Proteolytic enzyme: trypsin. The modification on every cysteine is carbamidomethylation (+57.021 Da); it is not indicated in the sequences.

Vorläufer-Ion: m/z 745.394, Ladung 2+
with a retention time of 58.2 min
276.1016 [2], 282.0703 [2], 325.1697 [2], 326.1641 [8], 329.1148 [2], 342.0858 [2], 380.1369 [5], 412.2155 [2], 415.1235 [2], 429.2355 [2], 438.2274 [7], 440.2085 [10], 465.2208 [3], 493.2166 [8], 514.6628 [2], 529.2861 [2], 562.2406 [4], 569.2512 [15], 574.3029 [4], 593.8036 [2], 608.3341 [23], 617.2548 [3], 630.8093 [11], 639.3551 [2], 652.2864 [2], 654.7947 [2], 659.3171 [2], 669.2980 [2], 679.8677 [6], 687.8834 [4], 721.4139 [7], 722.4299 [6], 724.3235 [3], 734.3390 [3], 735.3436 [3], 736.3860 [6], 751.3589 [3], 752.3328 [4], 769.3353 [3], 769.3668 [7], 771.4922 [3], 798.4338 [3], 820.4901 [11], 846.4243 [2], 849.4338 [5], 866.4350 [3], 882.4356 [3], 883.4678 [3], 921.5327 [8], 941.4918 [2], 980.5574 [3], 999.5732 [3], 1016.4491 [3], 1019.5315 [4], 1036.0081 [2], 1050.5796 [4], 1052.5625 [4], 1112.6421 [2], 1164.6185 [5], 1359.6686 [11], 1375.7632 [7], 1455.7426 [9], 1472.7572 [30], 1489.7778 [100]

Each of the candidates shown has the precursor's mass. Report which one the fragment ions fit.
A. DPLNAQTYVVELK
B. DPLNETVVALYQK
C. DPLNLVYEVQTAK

DPLNETVVALYQK, labeled B. b and y ions matched to peaks: 5 for A, 12 for B and 5 for C.

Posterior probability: 99%
Peak assignments: {"y3 +YQK": 438.23, "y6 +VAL": 721.41, "y7 +V": 820.49, "y8 +T": 921.53, "y9 +E": 1050.58, "y10 +N": 1164.62, "y11(2+) +L": 639.36, "y12(2+) +P": 687.88, "b3 +DPL": 326.16, "b4 +N": 440.21, "b5 +E": 569.25, "b7 +TV": 769.37, "b10 +VAL": 1052.56, "y10-NH3(2+)": 574.30, "b6-H2O": 652.29, "b7-H2O": 751.36, "b7-NH3": 752.33, "a4": 412.22, "parent-H2O(2+)": 736.39, "parent": 1489.78}